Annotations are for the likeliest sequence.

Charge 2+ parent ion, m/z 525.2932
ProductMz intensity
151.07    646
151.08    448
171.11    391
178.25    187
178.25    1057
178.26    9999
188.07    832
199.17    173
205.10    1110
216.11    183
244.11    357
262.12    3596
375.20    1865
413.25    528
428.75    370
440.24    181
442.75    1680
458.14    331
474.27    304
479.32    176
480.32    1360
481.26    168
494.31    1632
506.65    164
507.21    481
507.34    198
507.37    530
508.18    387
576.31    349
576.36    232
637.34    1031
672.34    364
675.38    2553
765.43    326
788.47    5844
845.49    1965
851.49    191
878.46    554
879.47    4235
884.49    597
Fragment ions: [(171.11, "b2"), (205.10, "y1"), (244.11, "y2-H2O"), (262.12, "y2"), (375.20, "y3"), (413.25, "b4"), (440.24, "y7(2+)"), (474.27, "y4"), (481.26, "y8-NH3(2+)"), (576.31, "b5"), (637.34, "y5"), (675.38, "b6"), (765.43, "y6"), (788.47, "b7"), (845.49, "b8"), (879.47, "y7")]
Best candidate: AVNKYVIGW (0.99)
Modifications: none
Mass error: +1.2 ppm
Intensity explained: 52%
Bond coverage: 7 of 8
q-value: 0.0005
Protein: Signal-induced proliferation-associated 1-like protein 2 (SIPA1L2, Q9P2F8)
Residues whose order the peaks leave open: A1-V2

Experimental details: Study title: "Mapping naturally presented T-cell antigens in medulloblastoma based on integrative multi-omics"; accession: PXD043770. The sample comes from Homo sapiens. Experimental condition: material: brain tumor tissue; clinical group: medulloblastoma; extract: HLA class I immunoprecipitation (W6/32). Digestion: none; peptides measured without protease treatment. The instrument was Orbitrap Fusion Lumos, and the fragmentation method was CID.